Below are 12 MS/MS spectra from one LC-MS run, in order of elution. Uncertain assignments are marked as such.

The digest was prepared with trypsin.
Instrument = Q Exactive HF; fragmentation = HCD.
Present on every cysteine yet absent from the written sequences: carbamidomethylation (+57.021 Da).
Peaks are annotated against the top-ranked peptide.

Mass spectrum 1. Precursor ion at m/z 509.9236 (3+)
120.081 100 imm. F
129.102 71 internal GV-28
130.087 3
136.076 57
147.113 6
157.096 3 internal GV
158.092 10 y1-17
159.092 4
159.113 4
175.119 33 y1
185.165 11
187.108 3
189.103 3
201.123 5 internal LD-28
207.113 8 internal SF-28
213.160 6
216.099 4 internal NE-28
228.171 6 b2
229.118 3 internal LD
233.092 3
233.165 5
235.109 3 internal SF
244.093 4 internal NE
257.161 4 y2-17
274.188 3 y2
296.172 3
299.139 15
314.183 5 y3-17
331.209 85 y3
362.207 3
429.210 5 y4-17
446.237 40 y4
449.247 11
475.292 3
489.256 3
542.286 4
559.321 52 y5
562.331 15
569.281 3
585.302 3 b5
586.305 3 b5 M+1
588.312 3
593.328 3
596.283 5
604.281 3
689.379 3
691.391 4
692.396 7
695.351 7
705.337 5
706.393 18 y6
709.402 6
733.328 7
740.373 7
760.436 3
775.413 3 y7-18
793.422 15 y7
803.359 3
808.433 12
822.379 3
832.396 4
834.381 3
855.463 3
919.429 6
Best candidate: VKNENM(ox)SFLDGVR isolated at M+3, probability 0.99

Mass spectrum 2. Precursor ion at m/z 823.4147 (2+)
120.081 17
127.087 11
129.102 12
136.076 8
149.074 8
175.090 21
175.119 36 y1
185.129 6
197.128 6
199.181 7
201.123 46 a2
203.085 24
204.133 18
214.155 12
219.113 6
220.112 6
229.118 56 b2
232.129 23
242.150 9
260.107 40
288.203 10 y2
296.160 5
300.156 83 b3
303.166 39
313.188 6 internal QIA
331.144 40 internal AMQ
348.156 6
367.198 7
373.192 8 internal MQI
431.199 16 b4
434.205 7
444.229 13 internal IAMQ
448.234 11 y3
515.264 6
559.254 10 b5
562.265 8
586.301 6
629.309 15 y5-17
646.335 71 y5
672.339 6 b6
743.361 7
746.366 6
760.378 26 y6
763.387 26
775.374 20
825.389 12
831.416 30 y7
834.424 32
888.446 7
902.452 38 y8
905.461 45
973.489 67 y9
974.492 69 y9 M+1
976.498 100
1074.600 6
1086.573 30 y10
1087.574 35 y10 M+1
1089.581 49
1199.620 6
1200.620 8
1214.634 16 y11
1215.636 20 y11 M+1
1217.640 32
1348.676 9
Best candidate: DIAMQIAAANPTCIR isolated at M+1, probability 0.99

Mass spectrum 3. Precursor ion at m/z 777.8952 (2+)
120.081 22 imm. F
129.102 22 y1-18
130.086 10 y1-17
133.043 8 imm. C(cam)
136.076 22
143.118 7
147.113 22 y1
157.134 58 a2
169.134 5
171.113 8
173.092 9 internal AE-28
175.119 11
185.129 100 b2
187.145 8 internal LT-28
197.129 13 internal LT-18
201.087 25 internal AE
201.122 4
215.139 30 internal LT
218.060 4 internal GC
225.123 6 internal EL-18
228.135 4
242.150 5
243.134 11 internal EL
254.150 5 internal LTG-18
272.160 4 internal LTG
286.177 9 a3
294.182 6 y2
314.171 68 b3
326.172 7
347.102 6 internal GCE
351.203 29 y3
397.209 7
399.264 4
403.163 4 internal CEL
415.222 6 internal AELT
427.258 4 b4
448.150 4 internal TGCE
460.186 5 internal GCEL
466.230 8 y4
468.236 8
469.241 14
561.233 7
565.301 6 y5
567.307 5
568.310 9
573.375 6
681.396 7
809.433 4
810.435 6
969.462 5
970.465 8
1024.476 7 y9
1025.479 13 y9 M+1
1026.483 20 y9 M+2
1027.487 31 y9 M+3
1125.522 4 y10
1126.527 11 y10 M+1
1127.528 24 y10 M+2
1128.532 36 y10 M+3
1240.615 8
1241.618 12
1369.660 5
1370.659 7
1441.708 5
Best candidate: IAELTGCELVDGFK isolated at M+3, probability 0.99

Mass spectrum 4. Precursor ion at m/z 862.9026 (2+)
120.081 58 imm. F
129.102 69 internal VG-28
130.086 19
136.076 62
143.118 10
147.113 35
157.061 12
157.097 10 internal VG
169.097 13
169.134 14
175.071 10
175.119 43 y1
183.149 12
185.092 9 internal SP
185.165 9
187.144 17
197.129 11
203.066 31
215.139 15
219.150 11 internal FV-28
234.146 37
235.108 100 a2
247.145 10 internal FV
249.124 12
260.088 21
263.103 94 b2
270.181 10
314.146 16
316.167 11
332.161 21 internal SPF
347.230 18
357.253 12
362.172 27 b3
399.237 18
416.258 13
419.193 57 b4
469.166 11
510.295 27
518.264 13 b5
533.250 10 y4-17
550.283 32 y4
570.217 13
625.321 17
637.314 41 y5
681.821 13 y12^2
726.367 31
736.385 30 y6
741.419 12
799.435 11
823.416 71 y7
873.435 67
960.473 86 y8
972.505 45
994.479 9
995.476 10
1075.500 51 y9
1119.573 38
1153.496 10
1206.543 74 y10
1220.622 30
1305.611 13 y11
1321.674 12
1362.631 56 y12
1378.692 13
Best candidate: DFVGVMDHSVSPFMR isolated at M+1, probability 0.99

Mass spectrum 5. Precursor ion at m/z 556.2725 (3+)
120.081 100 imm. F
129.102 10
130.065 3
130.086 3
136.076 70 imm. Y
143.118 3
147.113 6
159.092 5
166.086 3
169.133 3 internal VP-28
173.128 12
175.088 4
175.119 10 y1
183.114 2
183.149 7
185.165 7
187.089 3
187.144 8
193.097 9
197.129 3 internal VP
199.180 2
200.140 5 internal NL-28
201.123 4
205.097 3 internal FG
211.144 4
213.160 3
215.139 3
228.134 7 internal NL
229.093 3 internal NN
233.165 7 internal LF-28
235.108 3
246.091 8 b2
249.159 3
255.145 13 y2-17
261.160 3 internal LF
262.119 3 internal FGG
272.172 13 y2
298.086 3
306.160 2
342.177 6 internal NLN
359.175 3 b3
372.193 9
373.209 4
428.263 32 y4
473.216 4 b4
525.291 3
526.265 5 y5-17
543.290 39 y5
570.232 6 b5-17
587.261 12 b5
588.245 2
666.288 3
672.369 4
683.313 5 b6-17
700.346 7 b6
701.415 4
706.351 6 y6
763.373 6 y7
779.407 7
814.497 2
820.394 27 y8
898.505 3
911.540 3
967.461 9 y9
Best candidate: MNLNNLFGGYN(deam)GVPR, probability 0.99

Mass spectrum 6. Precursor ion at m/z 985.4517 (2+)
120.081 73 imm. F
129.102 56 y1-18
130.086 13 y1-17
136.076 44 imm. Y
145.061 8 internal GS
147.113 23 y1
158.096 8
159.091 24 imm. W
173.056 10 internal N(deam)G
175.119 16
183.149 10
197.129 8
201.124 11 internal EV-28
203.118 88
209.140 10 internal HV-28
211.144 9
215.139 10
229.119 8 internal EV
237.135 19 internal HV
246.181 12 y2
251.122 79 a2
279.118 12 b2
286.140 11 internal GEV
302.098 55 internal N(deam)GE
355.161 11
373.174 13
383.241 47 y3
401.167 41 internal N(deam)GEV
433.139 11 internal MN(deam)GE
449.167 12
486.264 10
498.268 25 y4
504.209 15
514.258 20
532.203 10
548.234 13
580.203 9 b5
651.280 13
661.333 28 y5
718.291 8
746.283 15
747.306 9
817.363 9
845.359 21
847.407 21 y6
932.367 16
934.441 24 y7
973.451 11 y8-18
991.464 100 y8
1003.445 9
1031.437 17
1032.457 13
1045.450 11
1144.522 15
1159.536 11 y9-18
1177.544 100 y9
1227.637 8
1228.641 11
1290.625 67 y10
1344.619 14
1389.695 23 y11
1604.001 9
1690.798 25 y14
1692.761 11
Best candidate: FMN(deam)GEVLWGSWYDHVK isolated at M+1, probability 0.90

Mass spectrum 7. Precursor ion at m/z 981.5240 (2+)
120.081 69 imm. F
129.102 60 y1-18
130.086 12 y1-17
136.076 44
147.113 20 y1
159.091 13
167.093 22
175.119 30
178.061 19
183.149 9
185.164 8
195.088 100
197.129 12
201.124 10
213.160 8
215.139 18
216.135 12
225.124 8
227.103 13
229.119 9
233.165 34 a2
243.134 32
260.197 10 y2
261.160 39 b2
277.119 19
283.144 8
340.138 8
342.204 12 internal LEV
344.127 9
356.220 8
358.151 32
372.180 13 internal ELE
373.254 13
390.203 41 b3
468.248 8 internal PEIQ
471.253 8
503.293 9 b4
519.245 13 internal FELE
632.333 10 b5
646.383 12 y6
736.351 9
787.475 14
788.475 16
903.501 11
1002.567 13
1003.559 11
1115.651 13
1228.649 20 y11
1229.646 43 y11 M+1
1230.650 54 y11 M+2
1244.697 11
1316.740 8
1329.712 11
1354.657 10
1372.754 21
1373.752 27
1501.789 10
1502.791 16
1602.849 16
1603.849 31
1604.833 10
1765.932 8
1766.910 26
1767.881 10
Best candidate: LFELEVPEIQDGTVEIK isolated at M+3, probability 0.99

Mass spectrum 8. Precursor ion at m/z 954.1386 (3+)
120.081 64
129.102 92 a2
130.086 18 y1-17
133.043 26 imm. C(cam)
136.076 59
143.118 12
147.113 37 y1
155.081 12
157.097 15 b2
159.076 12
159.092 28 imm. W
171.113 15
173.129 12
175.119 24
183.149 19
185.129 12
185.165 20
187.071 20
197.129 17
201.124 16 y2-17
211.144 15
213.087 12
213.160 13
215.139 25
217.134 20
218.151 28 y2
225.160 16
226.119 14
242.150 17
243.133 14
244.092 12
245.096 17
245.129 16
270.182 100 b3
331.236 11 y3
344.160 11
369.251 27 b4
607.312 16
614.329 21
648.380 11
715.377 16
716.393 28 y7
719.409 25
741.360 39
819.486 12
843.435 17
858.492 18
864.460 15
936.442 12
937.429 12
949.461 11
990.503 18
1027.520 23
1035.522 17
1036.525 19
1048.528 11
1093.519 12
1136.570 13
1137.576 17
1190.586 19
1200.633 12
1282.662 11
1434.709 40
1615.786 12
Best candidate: GVIVWDDPMNLNGLGETGCIAANEIAK isolated at M+3, probability 0.80

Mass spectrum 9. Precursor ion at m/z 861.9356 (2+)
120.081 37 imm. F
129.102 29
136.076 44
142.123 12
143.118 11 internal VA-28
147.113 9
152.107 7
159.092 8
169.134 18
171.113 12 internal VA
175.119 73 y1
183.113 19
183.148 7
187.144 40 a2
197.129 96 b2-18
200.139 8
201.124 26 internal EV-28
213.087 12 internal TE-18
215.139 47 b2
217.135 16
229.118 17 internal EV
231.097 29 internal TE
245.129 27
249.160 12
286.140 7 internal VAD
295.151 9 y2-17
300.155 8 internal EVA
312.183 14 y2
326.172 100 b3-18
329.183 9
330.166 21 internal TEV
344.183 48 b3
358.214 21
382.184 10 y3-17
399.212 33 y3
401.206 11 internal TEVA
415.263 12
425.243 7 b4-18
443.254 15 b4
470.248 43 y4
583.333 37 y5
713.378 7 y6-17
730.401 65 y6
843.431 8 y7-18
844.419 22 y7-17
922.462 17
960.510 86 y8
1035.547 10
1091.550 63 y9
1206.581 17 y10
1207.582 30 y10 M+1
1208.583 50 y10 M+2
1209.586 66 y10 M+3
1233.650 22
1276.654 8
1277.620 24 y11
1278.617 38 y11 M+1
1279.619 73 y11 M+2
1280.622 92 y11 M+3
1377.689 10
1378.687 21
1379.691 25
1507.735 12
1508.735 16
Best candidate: LTEVADMVMFLASHR isolated at M+3, probability 0.99

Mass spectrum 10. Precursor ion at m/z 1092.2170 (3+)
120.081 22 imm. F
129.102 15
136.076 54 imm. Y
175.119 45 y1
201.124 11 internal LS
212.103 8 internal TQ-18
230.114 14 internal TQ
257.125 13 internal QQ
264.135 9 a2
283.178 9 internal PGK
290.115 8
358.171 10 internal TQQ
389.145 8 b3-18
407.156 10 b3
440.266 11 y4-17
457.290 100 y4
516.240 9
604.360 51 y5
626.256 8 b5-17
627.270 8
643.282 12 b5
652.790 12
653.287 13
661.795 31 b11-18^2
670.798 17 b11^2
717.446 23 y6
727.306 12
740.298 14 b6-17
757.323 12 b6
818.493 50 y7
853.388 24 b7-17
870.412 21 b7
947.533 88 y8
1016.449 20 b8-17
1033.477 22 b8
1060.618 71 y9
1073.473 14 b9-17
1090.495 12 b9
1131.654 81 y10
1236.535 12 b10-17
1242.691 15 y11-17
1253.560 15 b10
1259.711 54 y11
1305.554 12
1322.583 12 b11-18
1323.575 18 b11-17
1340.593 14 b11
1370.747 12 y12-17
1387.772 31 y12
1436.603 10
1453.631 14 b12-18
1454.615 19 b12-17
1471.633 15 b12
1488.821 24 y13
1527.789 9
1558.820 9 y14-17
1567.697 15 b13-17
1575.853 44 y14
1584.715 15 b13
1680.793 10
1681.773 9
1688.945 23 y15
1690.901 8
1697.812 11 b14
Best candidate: QYDVHNLYGYSMILSTQQAIETLFPGKR isolated at M+2, probability 0.99

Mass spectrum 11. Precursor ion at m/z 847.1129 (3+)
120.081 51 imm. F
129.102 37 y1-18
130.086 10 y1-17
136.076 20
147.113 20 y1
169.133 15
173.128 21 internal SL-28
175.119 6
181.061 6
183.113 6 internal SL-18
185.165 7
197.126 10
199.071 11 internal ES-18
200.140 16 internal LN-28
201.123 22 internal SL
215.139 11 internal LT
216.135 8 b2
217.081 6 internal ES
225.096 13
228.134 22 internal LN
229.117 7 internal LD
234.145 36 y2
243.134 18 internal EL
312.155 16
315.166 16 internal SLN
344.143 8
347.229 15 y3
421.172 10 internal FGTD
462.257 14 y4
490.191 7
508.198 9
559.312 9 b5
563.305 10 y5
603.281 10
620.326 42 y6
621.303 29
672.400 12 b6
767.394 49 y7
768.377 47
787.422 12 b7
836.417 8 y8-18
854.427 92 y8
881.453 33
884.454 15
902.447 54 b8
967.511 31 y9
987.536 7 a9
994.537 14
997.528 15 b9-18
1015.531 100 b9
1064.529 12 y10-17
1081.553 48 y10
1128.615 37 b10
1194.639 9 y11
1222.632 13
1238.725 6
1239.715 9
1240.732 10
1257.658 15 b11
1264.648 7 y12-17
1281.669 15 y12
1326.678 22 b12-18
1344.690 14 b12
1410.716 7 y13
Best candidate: KSLTELDDLLESLNLSFGTDISK isolated at M+1, probability 0.99

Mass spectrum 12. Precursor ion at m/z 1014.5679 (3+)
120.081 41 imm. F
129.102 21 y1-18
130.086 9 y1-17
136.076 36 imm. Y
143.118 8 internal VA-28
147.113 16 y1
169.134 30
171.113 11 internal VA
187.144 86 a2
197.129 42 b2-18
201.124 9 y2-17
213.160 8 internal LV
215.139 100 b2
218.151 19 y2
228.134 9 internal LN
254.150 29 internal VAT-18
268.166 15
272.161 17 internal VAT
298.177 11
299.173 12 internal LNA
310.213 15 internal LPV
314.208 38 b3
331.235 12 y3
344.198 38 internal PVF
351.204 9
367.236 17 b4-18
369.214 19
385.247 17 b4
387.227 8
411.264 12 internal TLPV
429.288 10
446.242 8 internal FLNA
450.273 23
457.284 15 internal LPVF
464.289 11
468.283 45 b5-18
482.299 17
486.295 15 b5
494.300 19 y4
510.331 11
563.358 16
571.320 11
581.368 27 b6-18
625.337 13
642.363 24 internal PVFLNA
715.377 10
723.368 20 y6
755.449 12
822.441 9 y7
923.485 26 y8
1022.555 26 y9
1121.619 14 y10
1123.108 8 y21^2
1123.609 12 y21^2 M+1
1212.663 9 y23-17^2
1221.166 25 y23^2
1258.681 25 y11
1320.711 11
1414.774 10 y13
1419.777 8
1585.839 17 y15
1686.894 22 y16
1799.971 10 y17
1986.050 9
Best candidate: TLVATLPVFLNALTGNGVHVVTVNDYLAK isolated at M+2, probability 0.99